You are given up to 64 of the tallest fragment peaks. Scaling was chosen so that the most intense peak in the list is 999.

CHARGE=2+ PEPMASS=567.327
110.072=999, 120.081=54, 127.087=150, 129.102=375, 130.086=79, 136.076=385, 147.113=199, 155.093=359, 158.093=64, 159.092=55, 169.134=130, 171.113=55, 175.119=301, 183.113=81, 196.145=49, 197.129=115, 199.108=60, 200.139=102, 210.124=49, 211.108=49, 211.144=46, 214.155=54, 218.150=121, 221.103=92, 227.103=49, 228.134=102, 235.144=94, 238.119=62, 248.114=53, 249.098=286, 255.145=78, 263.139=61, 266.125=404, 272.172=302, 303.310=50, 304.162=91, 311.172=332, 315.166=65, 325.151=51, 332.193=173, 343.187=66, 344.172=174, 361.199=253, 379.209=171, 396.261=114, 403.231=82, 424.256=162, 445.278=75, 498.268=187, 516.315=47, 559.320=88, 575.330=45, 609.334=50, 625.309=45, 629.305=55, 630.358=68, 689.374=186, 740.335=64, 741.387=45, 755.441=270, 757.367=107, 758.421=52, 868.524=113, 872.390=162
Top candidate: HQLPVNINAK
P(correct): 99%
Chemical formula: C50H84N16O14
Bonds covered: 7 of 9
Protein match: Ankyrin repeat domain-containing protein SOWAHC (Sowahc, Q8C0J6)
Location: 315-324
Protein's organism: Mus musculus
Neutral mass: 1132.639 Da
Order taken from the database: H1-Q2, P4-V5
Fragment ions: 110.072 -> Imm-H; 266.125 -> b2; 129.102 -> y1-H2O; 311.172 -> internal PVN; 249.098 -> b2-NH3; 755.441 -> y7; 361.199 -> b3-H2O; 147.113 -> y1; 689.374 -> b6; 332.193 -> y3; 379.209 -> b3; 424.256 -> internal LPVN; 218.150 -> y2; 868.524 -> y8; 200.139 -> y2-H2O; 559.320 -> y5; 130.086 -> y1-NH3; 445.278 -> y4; 315.166 -> y3-NH3; 248.114 -> b2-H2O; 609.334 -> internal PVNINA; 575.330 -> b5

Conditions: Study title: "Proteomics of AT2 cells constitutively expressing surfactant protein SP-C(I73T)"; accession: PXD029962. The sample analysed here came from Mus musculus. The proteins were cleaved with trypsin. These are HCD spectra acquired on Q Exactive HF.